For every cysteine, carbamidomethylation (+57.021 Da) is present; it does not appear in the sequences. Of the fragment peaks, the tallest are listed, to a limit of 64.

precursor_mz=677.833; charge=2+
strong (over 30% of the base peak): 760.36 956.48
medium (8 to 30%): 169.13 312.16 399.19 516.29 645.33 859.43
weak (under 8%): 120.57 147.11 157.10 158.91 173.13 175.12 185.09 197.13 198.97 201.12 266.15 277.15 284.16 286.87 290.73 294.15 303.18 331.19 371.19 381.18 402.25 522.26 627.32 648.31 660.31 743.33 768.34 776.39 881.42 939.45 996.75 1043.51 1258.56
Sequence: [-17.0265]-QSLSPVDENVQR
ID confidence: very high
Modified residues: cyclisation to pyroglutamate on the N-terminus; Intensity explained: 90%; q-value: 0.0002; Protein's organism: Trichoplusia ni
Assignments: 157.10 is int. SP-CO | 169.13 is int. PV-CO | 173.13 is int. SL-CO | 175.12 is y1 | 185.09 is int. SP | 197.13 is int. PV | 201.12 is int. SL | 284.16 is a3 | 294.15 is b3-H2O | 303.18 is y2 | 312.16 is b3 | 371.19 is a4 | 381.18 is b4-H2O | 399.19 is b4 | 402.25 is y3 | 516.29 is y4 | 522.26 is y9++ | 627.32 is y5-H2O | 645.33 is y5 | 743.33 is y6-NH3 | 760.36 is y6 | 859.43 is y7 | 939.45 is y8-NH3 | 956.48 is y8 | 1043.51 is y9

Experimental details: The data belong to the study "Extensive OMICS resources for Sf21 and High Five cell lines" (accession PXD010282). Species in the dataset: Spodoptera frugiperda and Trichoplusia ni. The sample: strain: High Five; material: cells; extract: tryptic peptides, high pH reversed-phase prefractionated; method: MaxQuant Andromeda peak list, HCD FTMS. Proteins were subjected to digestion with trypsin. These are deconvoluted peaks, so an ion of higher charge, the precursor included, can appear at its 1+ m/z.